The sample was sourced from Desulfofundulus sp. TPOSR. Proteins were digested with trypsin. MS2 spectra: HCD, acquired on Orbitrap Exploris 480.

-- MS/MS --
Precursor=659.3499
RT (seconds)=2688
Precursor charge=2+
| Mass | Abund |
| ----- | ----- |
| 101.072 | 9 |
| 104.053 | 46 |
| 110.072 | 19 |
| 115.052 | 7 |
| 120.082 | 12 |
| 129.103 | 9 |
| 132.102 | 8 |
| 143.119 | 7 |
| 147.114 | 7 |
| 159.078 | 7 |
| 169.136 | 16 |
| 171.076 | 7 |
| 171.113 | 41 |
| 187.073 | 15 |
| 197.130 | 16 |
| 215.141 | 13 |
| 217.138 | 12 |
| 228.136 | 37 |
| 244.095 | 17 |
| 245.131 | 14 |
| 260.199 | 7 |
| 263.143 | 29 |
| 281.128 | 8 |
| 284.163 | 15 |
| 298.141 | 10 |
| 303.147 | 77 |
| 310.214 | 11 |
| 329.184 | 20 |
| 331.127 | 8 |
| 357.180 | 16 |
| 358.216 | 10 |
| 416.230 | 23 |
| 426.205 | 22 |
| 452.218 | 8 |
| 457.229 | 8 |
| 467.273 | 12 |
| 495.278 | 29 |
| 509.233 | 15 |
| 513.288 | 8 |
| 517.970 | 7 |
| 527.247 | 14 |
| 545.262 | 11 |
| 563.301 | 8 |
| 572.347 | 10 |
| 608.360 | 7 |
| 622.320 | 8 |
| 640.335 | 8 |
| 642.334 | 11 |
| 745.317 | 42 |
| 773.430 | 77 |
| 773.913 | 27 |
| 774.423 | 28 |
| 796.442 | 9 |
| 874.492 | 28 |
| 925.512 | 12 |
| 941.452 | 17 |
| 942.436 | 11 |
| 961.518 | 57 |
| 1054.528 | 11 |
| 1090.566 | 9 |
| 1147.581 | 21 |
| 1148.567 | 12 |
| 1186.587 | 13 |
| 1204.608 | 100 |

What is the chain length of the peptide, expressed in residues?
Peptide length = 12 residues.

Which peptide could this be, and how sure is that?
IGGESTLPFLHF
Certainty: high, 99%

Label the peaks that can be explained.
y11 (1204.608), y6 (773.430), y2 (303.147), y8 (961.518), b2 (171.113), b3 (228.136), y7 (874.492), y3 (416.230), b5-18 (426.205), y10 (1147.581), a4 (329.184), H immonium (110.072), internal GGE (244.095), internal TL-18 (197.130), b4 (357.180), internal GE (187.073), b6-18 (527.247), internal PF (245.131), y11-18 (1186.587), internal TL (215.141), F immonium (120.082), b6 (545.262), internal LPF (358.216), y9 (1090.566), b7-18 (640.335), y4 (563.301), internal GGES (331.127), internal GE-28 (159.078), internal GG (115.052), a2 (143.119)

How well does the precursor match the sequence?
Error +6.6 ppm vs. calculated m/z 659.3455.